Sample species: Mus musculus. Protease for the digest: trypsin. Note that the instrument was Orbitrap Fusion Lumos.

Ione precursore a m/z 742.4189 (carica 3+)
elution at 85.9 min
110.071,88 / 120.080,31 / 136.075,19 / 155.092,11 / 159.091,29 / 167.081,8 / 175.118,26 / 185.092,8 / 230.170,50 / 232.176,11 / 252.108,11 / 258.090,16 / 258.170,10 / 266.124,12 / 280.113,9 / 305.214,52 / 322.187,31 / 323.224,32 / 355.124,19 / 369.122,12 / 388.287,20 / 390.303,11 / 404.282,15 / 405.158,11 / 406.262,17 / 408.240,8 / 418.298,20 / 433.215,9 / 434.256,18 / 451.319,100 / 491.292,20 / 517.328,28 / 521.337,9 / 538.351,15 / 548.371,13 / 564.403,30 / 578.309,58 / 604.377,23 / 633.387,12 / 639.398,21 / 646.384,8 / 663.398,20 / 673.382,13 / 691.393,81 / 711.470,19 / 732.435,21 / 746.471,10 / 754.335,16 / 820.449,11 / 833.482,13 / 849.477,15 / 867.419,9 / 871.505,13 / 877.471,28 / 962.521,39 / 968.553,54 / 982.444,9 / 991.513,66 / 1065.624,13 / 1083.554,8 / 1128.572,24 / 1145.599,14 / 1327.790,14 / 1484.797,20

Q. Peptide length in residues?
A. It contains 14 residues.

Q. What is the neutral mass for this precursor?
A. Computed: 2224.235 Da. Method: (m/z − 1.00728) × 3.

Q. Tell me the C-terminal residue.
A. Residue: lysine (K).

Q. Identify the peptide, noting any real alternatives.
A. [+304.2071]-WLQTEVQNPSVTSK[+304.2071]
Reliability: high, 99%

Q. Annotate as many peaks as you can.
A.
451.319: y1
538.351: y2
639.398: y3
491.292: b1
604.377: b2
732.435: b3
833.482: b4
962.521: b5
159.091: Imm-W
305.214: tag ion
Probable second peptide in the scan: [+304.2071]-EGSIWNHQPC[+57.0215]FLK[+304.2071]/3 at m/z 742.07, with y2 564.403, b3 578.309, b4 691.393, y3 711.470, y4 871.505, b5 877.471, y5 968.553, b6 991.513, b7 1128.572